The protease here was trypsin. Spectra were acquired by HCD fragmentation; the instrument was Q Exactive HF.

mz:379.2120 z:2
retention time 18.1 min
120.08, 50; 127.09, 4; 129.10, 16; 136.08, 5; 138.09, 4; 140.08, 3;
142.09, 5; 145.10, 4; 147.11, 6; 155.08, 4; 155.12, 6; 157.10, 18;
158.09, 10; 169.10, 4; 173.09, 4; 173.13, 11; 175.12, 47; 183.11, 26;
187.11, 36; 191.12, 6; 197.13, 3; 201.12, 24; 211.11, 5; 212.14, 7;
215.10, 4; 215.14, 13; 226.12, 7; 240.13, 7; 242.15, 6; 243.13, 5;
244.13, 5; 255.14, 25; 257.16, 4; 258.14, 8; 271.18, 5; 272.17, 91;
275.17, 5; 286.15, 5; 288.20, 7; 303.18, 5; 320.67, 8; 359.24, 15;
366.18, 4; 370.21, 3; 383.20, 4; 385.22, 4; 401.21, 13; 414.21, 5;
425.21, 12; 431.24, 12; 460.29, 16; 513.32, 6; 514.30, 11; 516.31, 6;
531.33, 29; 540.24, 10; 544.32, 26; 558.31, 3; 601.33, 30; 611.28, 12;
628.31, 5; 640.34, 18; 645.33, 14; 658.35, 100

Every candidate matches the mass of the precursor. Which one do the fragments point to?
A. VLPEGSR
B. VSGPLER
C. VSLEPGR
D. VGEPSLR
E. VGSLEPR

Answer: E
The matched b and y ions number 2 for A, 5 for B, 3 for C, 5 for D and 8 for E.

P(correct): 0.99
Assigned peaks:
129.10 a2
157.10 b2
158.09 y1-NH3
173.13 internal SL-CO
175.12 y1
183.11 internal SL-H2O
201.12 internal SL
215.14 internal LE-CO
226.12 b3-H2O
240.13 internal GSL-H2O
243.13 internal LE
244.13 b3
255.14 y2-NH3
258.14 internal GSL
272.17 y2
320.67 y6-H2O 2+
370.21 precursor-H2O 2+
383.20 y3-H2O
401.21 y3
514.30 y4
601.33 y5
640.34 y6-H2O
658.35 y6